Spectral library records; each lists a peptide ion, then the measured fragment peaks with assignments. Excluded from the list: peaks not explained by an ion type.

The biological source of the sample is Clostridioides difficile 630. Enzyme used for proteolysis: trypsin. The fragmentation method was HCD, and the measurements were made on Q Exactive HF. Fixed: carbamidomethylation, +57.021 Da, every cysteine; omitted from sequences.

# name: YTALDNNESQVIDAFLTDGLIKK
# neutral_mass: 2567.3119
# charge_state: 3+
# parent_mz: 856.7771
247.109,100% <b(2)-H2O>|136.076,99% <imm Y>|1220.694,84% <y(11)>|318.146,83% <b(3)-H2O>|1333.760,78% <y(12)>|
774.477,72% <y(7)>|237.124,62% <a(2)>|157.133,59% <int(AL-CO)>|129.102,56% <y(1)-H2O>|558.398,55% <y(5)>|
887.556,51% <y(8)>|1034.615,49% <y(9)>|120.081,48% <imm F>|216.098,24% <int(SQ)>|1105.667,23% <y(10)>|
336.156,20% <b(3)>|230.079,18% <int(DN)>|673.423,18% <y(6)>|265.118,17% <b(2)>|275.207,17% <y(2)>|
147.113,16% <y(1)>|185.129,15% <int(AL)>|242.186,15% <int(IK)>|229.117,14% <int(LD)>|244.093,13% <int(NE)>|
101.072,13% <imm Q>|473.163,12% <int(DNNE)>
How sure: confident, 99%

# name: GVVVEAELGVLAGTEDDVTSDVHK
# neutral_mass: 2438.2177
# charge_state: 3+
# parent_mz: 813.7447
256.165,100% <b(3)>|129.102,98% <a(2)>|1302.584,95% <y(12)>|1373.625,60% <y(13)>|1486.705,48% <y(14)>|
157.098,46% <b(2)>|686.348,36% <y(6)>|171.150,33% <int(VV-CO)>|1015.465,29% <y(9)>|199.144,24% <int(VV)>|
229.118,23% <int(VE)>|1245.564,23% <y(11)>|1144.512,23% <y(10)>|270.181,23% <int(LGV)>|300.155,21% <int(VEA)>|
284.171,20% <y(2)>|785.411,19% <y(7)>|316.149,19% <int(DVT)>|585.293,18% <y(5)>|821.898,17% <y(16)++>|
328.187,17% <int(VVE)>|900.434,14% <y(8)>|687.323,11% <y(13)++>|185.165,11% <int(VL-CO)>|383.238,10% <y(3)>|
341.218,9% <int(GVLA)>|201.123,9% <int(VT)>|330.131,9% <int(EAE)>|797.445,9% <b(8)>|147.113,9% <y(1)>|
355.233,9% <b(4)>|399.224,8% <int(VVEA)>|1355.610,8% <y(13)-H2O>|1642.776,7% <y(16)>|201.088,7% <int(EA)>|
173.129,7% <int(VT-CO)>|743.851,7% <y(14)++>|213.160,7% <int(VL)>|130.086,6% <y(1)-NH3>|266.161,6% <y(2)-H2O>|
978.494,6% <y(19)++>|1755.855,6% <y(17)>|878.442,6% <y(17)++>|243.134,5% <int(EL)>|327.241,5% <a(4)>|
1284.571,5% <y(12)-H2O>|312.118,5% <int(EAE-H2O)>|666.358,5% <b(7)-H2O>|110.071,5% <imm H>
How sure: confident, 99%

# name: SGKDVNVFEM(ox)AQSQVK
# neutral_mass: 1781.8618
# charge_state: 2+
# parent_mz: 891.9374
129.103,100% <y(1)-H2O>|388.182,89% <b(4)>|1083.514,71% <y(9)>|487.253,60% <b(5)>|1019.521,54% <y(9)-CH4SO>|
1232.625,46% <y(11)-CH4SO>|461.271,41% <y(4)>|1296.622,39% <y(11)>|700.356,37% <b(7)>|859.936,36% <parent-CH4SO++>|
370.172,33% <b(4)-H2O>|660.371,30% <y(6)>|936.444,28% <y(8)>|147.113,16% <y(1)>|584.270,14% <b(6)-NH3>|
601.296,13% <b(6)>|1182.579,13% <y(10)>|186.124,13% <int(GK)>|807.396,12% <y(7)>|246.181,10% <y(2)>|
428.216,10% <int(DVNV)>|743.401,9% <y(7)-CH4SO>|1446.715,9% <y(13)-CH4SO>|374.242,9% <y(3)>|273.154,8% <b(3)>|
357.210,8% <y(3)-NH3>|589.326,8% <y(5)>
How sure: confident, 99%